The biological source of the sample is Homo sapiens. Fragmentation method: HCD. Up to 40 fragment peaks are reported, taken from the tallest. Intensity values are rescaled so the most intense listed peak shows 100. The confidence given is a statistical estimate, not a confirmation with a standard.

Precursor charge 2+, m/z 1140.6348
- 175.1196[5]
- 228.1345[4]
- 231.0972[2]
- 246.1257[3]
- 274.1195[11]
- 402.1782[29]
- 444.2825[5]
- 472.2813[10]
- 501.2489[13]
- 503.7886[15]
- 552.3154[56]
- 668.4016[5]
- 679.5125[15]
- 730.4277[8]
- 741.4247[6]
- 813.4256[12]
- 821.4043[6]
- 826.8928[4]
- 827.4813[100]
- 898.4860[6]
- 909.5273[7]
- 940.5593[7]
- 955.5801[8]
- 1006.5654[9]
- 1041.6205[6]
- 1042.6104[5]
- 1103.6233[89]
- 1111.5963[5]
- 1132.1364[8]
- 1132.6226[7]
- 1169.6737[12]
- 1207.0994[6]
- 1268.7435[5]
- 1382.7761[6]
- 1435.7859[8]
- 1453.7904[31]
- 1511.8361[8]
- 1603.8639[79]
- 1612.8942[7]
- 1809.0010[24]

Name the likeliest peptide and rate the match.
KTELPVTENVQTIPPPYVVR
Chance of being right: 0.99

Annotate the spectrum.
175.1196 = y1, 228.1345 = int(VQ), 231.0972 = int(TE), 444.2825 = a4, 472.2813 = b4, 668.4016 = b6, 730.4277 = y6, 827.4813 = y7, 898.4860 = b8, 940.5593 = y8, 1041.6205 = y9, 1111.5963 = b10, 1132.1364 = p-NH3^2, 1169.6737 = y10, 1268.7435 = y11, 1382.7761 = y12, 1435.7859 = b13-H2O, 1453.7904 = b13, 1511.8361 = y13, 1612.8942 = y14, 1809.0010 = y16

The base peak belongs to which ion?
m/z 827.4813 represents y7, namely the last 7 residues (PPPYVVR), charge 1+.

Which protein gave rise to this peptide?
BRISC and BRCA1-A complex member 1 (BABAM1, Q9NWV8), residues 193 to 212.